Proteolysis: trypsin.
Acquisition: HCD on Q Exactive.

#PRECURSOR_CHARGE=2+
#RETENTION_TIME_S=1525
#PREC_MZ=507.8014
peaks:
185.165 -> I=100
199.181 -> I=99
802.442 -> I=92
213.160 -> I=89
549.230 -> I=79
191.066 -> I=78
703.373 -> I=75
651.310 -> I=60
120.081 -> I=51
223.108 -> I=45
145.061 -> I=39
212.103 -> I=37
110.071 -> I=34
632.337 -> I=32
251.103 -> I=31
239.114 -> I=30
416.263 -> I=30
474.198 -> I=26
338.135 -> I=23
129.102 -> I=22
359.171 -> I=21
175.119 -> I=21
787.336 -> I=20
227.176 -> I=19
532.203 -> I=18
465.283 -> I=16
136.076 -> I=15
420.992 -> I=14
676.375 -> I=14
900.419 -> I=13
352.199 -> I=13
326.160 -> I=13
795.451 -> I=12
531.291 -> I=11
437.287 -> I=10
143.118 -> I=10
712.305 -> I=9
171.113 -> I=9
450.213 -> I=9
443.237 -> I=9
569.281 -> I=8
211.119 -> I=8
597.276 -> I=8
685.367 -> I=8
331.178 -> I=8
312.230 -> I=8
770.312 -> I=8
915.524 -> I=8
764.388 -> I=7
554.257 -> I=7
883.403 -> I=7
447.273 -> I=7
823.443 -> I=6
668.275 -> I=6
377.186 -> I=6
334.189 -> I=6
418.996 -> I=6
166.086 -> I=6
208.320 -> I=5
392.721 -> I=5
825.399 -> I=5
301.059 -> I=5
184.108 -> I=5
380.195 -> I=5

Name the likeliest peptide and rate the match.
VLVATDVAAR
Chance of being right: 99%

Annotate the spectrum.
175.119 -> y1, 185.165 -> a2, 213.160 -> b2, 312.230 -> b3, 392.721 -> y8-18(2+), 416.263 -> y4, 531.291 -> y5, 632.337 -> y6, 685.367 -> y7-18, 703.373 -> y7, 802.442 -> y8, 915.524 -> y9

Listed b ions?
b2 and b3.

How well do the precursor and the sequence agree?
The computed m/z is 507.8007; the error is therefore +1.3 ppm.

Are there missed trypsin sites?
No missed sites.